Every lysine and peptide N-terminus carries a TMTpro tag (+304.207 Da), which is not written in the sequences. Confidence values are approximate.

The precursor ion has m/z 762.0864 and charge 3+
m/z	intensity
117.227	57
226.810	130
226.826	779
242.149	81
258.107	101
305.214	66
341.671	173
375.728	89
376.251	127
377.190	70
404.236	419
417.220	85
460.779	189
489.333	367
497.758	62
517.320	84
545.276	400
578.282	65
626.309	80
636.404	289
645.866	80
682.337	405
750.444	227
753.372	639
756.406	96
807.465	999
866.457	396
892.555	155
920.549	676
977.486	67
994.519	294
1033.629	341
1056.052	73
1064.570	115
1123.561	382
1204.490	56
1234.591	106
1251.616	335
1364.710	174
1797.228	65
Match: ALFNGLLQEQLAHQNQR, probability 99%
Molecular formula: C94[13C]7H163N29[15N]2O29
Intensity explained: 77%
Bond coverage: 14 of 16
Neutral mass: 2283.237 Da
Order taken from the database: N15-R17
Peak identities: internal-LQ at 242.149 | internal-QE at 258.107 | cleaved tag at 305.214 | y5^2 at 341.671 | b1 at 376.251 | y6^2 at 377.190 | y3 at 417.220 | b2 at 489.333 | y8^2 at 497.758 | y4 at 545.276 | y10^2 at 626.309 | b3 at 636.404 | y5 at 682.337 | b4 at 750.444 | y6 at 753.372 | precursor-NH3^3 at 756.406 | b5 at 807.465 | y7 at 866.457 | a6 at 892.555 | b6 at 920.549 | y8-NH3 at 977.486 | y8 at 994.519 | b7 at 1033.629 | y9 at 1123.561 | y10-NH3 at 1234.591 | y10 at 1251.616 | y11 at 1364.710

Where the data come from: Proteins were proteolysed with trypsin. Which instrument? Orbitrap Fusion Lumos.